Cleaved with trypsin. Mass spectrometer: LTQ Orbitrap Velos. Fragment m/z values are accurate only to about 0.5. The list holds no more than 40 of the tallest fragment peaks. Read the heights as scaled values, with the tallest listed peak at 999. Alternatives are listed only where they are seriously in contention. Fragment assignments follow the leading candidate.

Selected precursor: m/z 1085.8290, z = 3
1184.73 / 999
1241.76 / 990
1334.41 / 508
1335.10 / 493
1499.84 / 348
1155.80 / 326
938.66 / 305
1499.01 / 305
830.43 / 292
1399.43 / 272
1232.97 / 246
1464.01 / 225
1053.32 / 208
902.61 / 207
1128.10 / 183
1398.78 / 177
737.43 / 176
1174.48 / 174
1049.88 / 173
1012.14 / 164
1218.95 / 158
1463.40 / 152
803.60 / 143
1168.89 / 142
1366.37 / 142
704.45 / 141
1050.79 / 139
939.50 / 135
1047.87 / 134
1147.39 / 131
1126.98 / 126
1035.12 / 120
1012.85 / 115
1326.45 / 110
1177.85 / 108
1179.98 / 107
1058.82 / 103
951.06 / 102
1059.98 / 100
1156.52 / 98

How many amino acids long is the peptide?
The peptide is 29 residues long.

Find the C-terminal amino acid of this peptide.
R (arginine).

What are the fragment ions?
y6	704.45
y7	803.60
y8	902.61
y10	1058.82
y15++	830.43
y17++	938.66
y18++	1012.14
y20++	1126.98
y21++	1155.80
y24++	1334.41
y25++	1398.78
y26++	1463.40
y27++	1499.01
b18++	1035.12
b20++	1128.10
b21++	1177.85

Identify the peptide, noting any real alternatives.
VC[Carbamidomethyl]AEEWNGGETFGC[Carbamidomethyl]SVREEGVVVAEESIR 0.99